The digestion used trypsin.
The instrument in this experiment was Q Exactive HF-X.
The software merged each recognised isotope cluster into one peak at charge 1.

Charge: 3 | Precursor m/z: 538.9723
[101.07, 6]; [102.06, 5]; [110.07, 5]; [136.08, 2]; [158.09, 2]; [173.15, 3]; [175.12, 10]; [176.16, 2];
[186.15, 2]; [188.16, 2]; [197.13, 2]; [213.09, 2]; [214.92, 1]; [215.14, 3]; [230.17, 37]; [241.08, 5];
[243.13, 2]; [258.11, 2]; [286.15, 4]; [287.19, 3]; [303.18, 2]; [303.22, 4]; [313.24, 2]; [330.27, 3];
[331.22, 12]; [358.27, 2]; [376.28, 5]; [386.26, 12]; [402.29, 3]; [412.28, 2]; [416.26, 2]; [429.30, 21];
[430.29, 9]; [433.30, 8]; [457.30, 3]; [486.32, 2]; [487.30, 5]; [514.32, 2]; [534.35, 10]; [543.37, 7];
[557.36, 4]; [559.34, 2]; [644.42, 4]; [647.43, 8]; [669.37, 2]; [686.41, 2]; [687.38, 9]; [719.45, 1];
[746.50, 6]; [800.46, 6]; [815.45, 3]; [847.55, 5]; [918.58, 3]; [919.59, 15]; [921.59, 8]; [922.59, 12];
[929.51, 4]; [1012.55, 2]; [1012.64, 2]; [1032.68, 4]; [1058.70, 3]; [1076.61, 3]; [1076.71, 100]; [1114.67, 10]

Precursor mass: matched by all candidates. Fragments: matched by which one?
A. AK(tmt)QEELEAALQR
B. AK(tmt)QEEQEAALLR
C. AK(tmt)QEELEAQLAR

A

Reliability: 99%
Peak identities: 101.07 = Imm-Q, 102.06 = Imm-E, 158.09 = y1-17, 175.12 = y1, 230.17 = whole tag, 286.15 = y2-17, 303.18 = y2, 412.28 = b2-17, 416.26 = y3, 429.30 = b2, 487.30 = y4, 557.36 = b3, 686.41 = b4, 687.38 = y6, 800.46 = y7, 815.45 = b5, 929.51 = y8